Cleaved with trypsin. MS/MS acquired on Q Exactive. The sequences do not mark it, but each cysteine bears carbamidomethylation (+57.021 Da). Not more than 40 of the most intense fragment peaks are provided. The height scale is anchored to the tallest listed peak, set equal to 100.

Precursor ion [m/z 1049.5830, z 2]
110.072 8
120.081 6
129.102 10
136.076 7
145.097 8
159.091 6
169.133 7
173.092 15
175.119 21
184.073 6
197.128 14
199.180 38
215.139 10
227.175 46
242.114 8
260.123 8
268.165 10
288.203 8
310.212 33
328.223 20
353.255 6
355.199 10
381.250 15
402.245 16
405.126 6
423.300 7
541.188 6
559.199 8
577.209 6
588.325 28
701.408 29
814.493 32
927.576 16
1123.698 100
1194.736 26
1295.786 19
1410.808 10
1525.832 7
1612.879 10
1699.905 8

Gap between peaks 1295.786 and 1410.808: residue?
Gap: 115.022 | Match: aspartate (D) | Residue mass: 115.027

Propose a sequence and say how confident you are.
LLTASSDDTAPVILLWNLR
Confidence: secure

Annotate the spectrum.
int(TA-CO) (145.097), imm(W) (159.091), int(PV-CO) (169.133), int(TA) (173.092), y1 (175.119), int(PV) (197.128), a2 (199.180), int(LT) (215.139), b2 (227.175), int(TAS-H2O) (242.114), int(TAS) (260.123), int(APV) (268.165), y2 (288.203), b3-H2O (310.212), b3 (328.223), b4-H2O (381.250), y3 (402.245), int(SSDD) (405.126), y4 (588.325), y5 (701.408), y6 (814.493), y7 (927.576), y9 (1123.698), y10 (1194.736), y11 (1295.786), y12 (1410.808), y13 (1525.832), y14 (1612.879), y15 (1699.905)

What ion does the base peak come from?
m/z 1123.698 is assigned as y9, that is, the last 9 residues (PVILLWNLR), charge 1+.